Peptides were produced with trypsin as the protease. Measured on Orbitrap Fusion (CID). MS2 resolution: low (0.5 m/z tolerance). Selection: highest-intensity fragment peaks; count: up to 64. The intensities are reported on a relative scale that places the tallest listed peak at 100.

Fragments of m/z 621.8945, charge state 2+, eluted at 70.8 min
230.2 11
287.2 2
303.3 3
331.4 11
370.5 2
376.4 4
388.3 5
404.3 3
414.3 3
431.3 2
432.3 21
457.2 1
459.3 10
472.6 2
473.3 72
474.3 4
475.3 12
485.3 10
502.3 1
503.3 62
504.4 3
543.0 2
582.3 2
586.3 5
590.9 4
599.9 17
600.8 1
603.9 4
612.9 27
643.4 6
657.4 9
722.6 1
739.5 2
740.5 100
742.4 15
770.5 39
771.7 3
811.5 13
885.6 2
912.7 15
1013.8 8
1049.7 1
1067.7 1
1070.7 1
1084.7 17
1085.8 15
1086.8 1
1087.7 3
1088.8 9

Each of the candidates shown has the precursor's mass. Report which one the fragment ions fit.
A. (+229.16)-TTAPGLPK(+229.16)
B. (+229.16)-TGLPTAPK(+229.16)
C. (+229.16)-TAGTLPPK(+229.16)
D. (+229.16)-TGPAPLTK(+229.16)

Answer: A ((+229.16)-TTAPGLPK(+229.16)).

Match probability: 99%
Fragment annotation: {"a1": 303.3, "b1": 331.4, "y1": 376.4, "a2": 404.3, "b2-H2O": 414.3, "b2": 432.3, "y2": 473.3, "y2+i": 474.3, "a3": 475.3, "b3-H2O": 485.3, "b3": 503.3, "b3+i": 504.4, "y3": 586.3, "precursor-H2O²⁺": 612.9, "y4": 643.4, "b5": 657.4, "y5": 740.5, "b6": 770.5, "y6": 811.5, "y7": 912.7}